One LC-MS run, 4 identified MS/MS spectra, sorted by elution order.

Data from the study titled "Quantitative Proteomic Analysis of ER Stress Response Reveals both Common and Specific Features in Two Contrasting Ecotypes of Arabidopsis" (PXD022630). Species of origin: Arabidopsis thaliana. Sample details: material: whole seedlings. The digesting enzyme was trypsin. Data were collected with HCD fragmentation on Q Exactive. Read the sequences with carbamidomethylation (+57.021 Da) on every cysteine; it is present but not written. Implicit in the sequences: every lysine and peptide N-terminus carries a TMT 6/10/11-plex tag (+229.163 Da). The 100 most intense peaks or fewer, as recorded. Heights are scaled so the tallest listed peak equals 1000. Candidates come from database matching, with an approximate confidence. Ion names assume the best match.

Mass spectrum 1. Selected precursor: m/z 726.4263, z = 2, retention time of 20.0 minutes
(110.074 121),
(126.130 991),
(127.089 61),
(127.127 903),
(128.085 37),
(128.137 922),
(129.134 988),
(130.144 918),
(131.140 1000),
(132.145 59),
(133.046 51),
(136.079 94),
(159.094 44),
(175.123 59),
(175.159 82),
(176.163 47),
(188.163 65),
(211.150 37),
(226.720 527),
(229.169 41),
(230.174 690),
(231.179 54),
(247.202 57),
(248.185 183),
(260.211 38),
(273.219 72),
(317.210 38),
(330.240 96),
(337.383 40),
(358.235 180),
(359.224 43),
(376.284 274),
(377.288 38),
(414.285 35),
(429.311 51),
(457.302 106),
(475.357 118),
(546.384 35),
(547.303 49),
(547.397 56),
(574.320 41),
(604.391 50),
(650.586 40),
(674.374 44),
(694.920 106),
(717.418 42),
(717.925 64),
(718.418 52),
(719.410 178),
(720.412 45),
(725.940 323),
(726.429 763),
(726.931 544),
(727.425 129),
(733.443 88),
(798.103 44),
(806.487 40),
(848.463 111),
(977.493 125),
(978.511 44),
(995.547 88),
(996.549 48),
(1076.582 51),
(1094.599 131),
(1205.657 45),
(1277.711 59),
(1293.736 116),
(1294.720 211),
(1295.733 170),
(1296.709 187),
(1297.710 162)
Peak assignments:
376.284	y1 +K
475.357	y2 +V
604.391	y3 +E
733.443	y4 +E
995.547	y6 +FD
1094.599	y7 +V
358.235	b1 +Q
457.302	b2 +V
719.410	b4 +FD
848.463	b5 +E
977.493	b6 +E
1076.582	b7 +V
978.511	y6-NH3
330.240	a1
429.311	a2
717.418	precursor-H2O(2+)
717.925	precursor-NH3(2+)
726.429	precursor(2+)
230.174	intact tag
126.130	reporter
127.127	reporter
128.137	reporter
129.134	reporter
130.144	reporter
131.140	reporter
132.145	reporter iso1
231.179	intact tag iso1
377.288	y1 iso1
718.418	precursor-NH3(2+) iso1
720.412	b4 iso1
726.931	precursor(2+) iso1
727.425	precursor(2+) iso2
996.549	y6 iso1
Assignment: QVFDEEVK (confidence 99%)

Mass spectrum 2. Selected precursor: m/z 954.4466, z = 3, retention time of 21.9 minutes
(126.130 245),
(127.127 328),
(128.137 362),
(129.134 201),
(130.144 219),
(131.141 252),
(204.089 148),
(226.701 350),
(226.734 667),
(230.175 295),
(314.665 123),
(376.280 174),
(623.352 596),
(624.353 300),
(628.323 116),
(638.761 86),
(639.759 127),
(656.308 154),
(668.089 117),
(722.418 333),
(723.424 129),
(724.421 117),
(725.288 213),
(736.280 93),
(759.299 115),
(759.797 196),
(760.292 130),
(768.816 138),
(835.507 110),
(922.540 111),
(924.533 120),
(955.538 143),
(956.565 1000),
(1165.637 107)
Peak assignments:
376.280	y1 +K
623.352	y3 +SC
722.418	y4 +V
835.507	y5 +L
922.540	y6 +S
656.308	b3 +ECH
638.761	b8(2+)
759.299	b11-NH3(2+)
628.323	a3
230.175	intact tag
126.130	reporter
127.127	reporter
128.137	reporter
129.134	reporter
130.144	reporter
131.141	reporter
624.353	y3 iso1
723.424	y4 iso1
724.421	y4 iso2
759.797	b11-NH3(2+) iso1
760.292	b11-NH3(2+) iso2
Assignment: ECHM[Oxidation]NDEDGNSYELSLVSCK (confidence 90%)

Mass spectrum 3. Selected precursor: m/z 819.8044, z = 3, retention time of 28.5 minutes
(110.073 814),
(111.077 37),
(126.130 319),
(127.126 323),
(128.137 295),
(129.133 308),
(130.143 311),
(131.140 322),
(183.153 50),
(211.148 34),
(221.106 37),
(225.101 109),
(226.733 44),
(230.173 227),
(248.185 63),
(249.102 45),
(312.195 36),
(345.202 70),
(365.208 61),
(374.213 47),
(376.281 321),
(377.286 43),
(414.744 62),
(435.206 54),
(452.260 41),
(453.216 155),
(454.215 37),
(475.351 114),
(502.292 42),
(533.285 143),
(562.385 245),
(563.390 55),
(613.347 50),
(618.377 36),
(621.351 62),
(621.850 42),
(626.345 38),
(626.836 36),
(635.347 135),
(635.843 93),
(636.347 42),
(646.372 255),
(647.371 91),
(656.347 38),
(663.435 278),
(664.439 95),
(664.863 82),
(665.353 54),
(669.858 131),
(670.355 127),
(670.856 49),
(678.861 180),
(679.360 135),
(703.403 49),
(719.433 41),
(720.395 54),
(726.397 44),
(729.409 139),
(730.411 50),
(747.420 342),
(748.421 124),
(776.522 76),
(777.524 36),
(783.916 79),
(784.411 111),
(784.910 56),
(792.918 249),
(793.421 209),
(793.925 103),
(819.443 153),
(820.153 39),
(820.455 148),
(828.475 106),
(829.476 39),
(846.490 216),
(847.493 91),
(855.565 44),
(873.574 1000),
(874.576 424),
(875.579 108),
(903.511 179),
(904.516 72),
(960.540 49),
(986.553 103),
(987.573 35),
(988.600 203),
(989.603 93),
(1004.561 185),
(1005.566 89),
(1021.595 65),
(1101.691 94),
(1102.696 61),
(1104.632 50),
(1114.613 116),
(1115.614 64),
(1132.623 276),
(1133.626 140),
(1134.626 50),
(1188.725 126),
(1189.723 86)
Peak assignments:
376.281	y1 +K
475.351	y2 +V
562.385	y3 +S
663.435	y4 +T
776.522	y5 +L
873.574	y6 +P
988.600	y7 +D
1101.691	y8 +L
1188.725	y9 +S
345.202	b1 +D
533.285	b3 +ST
646.372	b4 +I
747.420	b5 +T
846.490	b6 +V
903.511	b7 +G
1004.561	b8 +T
1132.623	b9 +Q
635.347	b10(2+) +H
678.861	b11(2+) +S
792.918	b13(2+) +LD
855.565	y6-H2O
729.409	b5-H2O
828.475	b6-H2O
986.553	b8-H2O
1114.613	b9-H2O
626.345	b10-H2O(2+)
626.836	b10-NH3(2+)
669.858	b11-H2O(2+)
726.397	b12-H2O(2+)
783.916	b13-H2O(2+)
784.411	b13-NH3(2+)
618.377	a4
719.433	a5
1104.632	a9
183.153	int. PL-CO
211.148	int. PL
225.101	int. HS
312.195	int. PLT
453.216	int. HSLD
454.215	int. TQHS
110.073	imm(H)
230.173	intact tag
126.130	reporter
127.126	reporter
128.137	reporter
129.133	reporter
130.143	reporter
131.140	reporter
111.077	imm(H) iso1
377.286	y1 iso1
563.390	y3 iso1
635.843	b10(2+) iso1
636.347	b10(2+) iso2
647.371	b4 iso1
664.439	y4 iso1
670.355	b11-H2O(2+) iso1
670.856	b11-H2O(2+) iso2
679.360	b11(2+) iso1
730.411	b5-H2O iso1
748.421	b5 iso1
777.524	y5 iso1
784.910	b13-NH3(2+) iso1
793.421	b13(2+) iso1
793.925	b13(2+) iso2
829.476	b6-H2O iso1
847.493	b6 iso1
874.576	y6 iso1
875.579	y6 iso2
904.516	b7 iso1
987.573	b8-H2O iso1
989.603	y7 iso1
1005.566	b8 iso1
1102.696	y8 iso1
1115.614	b9-H2O iso1
1133.626	b9 iso1
1134.626	b9 iso2
1189.723	y9 iso1
Assignment: DSTITVGTQHSLDPLTSVK (confidence 99%)

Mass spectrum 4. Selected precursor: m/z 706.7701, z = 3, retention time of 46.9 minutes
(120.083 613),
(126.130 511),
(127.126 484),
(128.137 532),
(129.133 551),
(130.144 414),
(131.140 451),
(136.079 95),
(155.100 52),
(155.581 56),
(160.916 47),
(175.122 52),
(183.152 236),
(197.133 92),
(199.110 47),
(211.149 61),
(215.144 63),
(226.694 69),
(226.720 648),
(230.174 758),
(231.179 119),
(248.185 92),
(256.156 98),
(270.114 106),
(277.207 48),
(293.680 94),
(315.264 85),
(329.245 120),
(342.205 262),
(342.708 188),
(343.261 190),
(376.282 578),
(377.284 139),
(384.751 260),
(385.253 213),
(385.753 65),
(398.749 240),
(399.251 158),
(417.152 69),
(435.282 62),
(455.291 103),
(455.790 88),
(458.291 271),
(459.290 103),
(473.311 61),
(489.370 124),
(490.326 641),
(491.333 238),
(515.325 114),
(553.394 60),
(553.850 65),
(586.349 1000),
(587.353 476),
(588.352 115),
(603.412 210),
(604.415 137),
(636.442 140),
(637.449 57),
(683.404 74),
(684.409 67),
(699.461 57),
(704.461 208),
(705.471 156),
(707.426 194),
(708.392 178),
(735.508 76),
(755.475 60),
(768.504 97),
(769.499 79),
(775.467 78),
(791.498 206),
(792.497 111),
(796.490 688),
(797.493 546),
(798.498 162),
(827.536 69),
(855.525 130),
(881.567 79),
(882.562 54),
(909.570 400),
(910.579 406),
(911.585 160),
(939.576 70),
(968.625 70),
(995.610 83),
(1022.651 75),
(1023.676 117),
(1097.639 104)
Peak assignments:
376.282	y1 +K
490.326	y2 +N
603.412	y3 +L
704.461	y4 +T
791.498	y5 +S
343.261	b1 +L
458.291	b2 +D
586.349	b3 +Q
683.404	b4 +P
796.490	b5 +I
909.570	b6 +I
1022.651	b7 +L
315.264	a1
768.504	a5
183.152	int. PI-CO
197.133	int. LT-H2O
211.149	int. PI
215.144	int. LT
385.253	int. ILTG
120.083	imm(F)
230.174	intact tag
126.130	reporter
127.126	reporter
128.137	reporter
129.133	reporter
130.144	reporter
131.140	reporter
231.179	intact tag iso1
377.284	y1 iso1
459.290	b2 iso1
491.333	y2 iso1
587.353	b3 iso1
588.352	b3 iso2
604.415	y3 iso1
684.409	b4 iso1
705.471	y4 iso1
769.499	a5 iso1
792.497	y5 iso1
797.493	b5 iso1
798.498	b5 iso2
910.579	b6 iso1
911.585	b6 iso2
Assignment: LDQPIILTGFSTLNK (confidence 99%)